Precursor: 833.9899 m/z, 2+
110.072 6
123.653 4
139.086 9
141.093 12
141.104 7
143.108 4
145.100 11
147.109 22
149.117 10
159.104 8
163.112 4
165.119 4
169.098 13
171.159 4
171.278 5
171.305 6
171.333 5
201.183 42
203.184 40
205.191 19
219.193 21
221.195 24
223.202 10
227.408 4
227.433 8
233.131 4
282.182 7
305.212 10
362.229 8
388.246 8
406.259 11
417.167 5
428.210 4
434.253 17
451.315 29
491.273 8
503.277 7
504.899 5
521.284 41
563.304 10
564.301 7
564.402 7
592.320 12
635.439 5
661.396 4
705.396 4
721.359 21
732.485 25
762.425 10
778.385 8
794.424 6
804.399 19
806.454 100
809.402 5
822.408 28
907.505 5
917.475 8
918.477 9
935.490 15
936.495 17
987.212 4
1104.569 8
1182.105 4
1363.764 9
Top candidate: [+304.2054]-TDAETLPALK[+304.2054]
Confidence: very strong, 99%
Not ruled out: n/a
PTMs: an iTRAQ 8-plex tag on the N-terminus and an iTRAQ 8-plex tag on K10 | Theoretical neutral mass: 1665.9763 Da | Matched intensity: 33% | Bond coverage: 9 of 9 | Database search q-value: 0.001 | Neutral mass: 1665.965 Da | Order not shown by the fragments: none
Ion assignments: [(451.315, "y1"), (564.402, "y2"), (635.439, "y3"), (732.485, "y4"), (406.259, "b1"), (521.284, "b2"), (592.320, "b3"), (721.359, "b4"), (822.408, "b5"), (935.490, "b6"), (503.277, "b2-H2O"), (804.399, "b5-H2O"), (917.475, "b6-H2O"), (282.182, "int(LPA)"), (305.212, "whole tag"), (918.477, "b6-H2O isotope"), (936.495, "b6 isotope")]

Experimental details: The sample comes from Capra hircus. Sample conditions: strain: Anhui white goat; material: ovary; itraq mix: prepubertal and pubertal ovaries. The digesting enzyme was trypsin. For these measurements the instrument was Q Exactive HF.